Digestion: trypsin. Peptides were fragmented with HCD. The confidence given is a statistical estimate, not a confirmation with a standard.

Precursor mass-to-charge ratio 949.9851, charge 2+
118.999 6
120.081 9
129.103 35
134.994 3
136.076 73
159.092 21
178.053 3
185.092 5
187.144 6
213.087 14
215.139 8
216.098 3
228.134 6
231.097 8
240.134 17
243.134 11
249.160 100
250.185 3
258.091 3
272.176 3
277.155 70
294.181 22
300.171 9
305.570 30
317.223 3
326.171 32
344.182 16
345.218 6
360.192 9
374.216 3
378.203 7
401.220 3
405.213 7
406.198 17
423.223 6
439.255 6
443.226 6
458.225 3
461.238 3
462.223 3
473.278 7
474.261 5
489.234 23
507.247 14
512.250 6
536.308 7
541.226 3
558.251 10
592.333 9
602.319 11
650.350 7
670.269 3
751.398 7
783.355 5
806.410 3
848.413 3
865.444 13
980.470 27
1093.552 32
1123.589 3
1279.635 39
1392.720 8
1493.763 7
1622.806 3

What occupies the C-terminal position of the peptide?
The residue is phenylalanine (F).

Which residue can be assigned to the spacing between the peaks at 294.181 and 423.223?
The distance between the peaks is 129.042, which fits the residue mass of glutamate (E), 129.043.

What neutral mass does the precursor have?
Result 1897.956 Da; calc: (m/z − 1.00728) × 2.

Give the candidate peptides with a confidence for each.
YLETLWLDNTNLEKF
Probability correct: 0.99
Close rivals: n/a

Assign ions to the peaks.
ion	m/z
y2	294.181
y3	423.223
y4	536.308
y5	650.350
y6	751.398
y7	865.444
y8	980.470
y9	1093.552
y10	1279.635
y11	1392.720
y12	1493.763
y13	1622.806
b2	277.155
b3	406.198
b4	507.247
b6	806.410
y3-H2O	405.213
y7-NH3	848.413
b4-H2O	489.234
b5-H2O	602.319
a2	249.160
a3	378.203
internal TL-CO	187.144
internal ET-H2O	213.087
internal TL	215.139
internal NT	216.098
internal NL	228.134
internal ET	231.097
internal LE	243.134
internal LW-CO	272.176
internal LW	300.171
internal LET-H2O	326.171
internal LET	344.182
internal TLW	401.220
internal NTNL	443.226
internal TNLE	458.225
imm F	120.081
imm Y	136.076
imm W	159.092

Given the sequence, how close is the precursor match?
The calculated m/z comes out at 949.9804, for an error of +5.0 ppm.

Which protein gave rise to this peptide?
Chondroadherin (Chad, O55226), residues 244 to 258.